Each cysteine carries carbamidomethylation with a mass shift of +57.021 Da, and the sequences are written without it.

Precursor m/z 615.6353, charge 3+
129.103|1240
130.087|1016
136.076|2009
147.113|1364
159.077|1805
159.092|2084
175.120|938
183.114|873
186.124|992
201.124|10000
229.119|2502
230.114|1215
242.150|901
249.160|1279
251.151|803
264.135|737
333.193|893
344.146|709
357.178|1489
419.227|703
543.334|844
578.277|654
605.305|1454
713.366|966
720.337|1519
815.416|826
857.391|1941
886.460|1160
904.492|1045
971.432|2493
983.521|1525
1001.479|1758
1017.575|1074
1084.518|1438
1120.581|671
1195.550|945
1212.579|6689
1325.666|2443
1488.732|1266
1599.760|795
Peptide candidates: {"DLQYIGALNHDWSGGAK": "very strong"}
Chemical formula: C82H121N23O26
Mass error: -0.7 ppm
Intensity explained: 69%
Bond coverage: 12 of 16
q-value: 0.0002
Protein match: phospholipase C (plcN2, A0ABY3YY99)
Location: 123-139
Precursor neutral mass: 1843.884 Da
Order not fixed by the main ion series: D1-L2, S13-A16
Matched peaks:
129.103|1240 y1-H2O
130.087|1016 y1-NH3
136.076|2009 imm(Y)
147.113|1364 y1
159.077|1805 none
159.092|2084 imm(W)
175.120|938 none
183.114|873 none
186.124|992 none
201.124|10000 a2
229.119|2502 b2
230.114|1215 none
242.150|901 internal-LQ
249.160|1279 none
251.151|803 none
264.135|737 none
333.193|893 none
344.146|709 none
357.178|1489 b3
419.227|703 y5
543.334|844 none
578.277|654 y11(2+)
605.305|1454 y6
713.366|966 none
720.337|1519 y7
815.416|826 none
857.391|1941 y8
886.460|1160 none
904.492|1045 none
971.432|2493 y9
983.521|1525 none
1001.479|1758 none
1017.575|1074 none
1084.518|1438 y10
1120.581|671 none
1195.550|945 y12-NH3
1212.579|6689 y12
1325.666|2443 y13
1488.732|1266 y14
1599.760|795 y15-NH3

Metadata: The sample was prepared from Streptomyces rimosus subsp. rimosus. Sample details: material: cells. The digest was prepared with trypsin. Instrument = Q Exactive HF. Processing: isotope clusters collapsed and converted to charge 1; other peaks left as measured.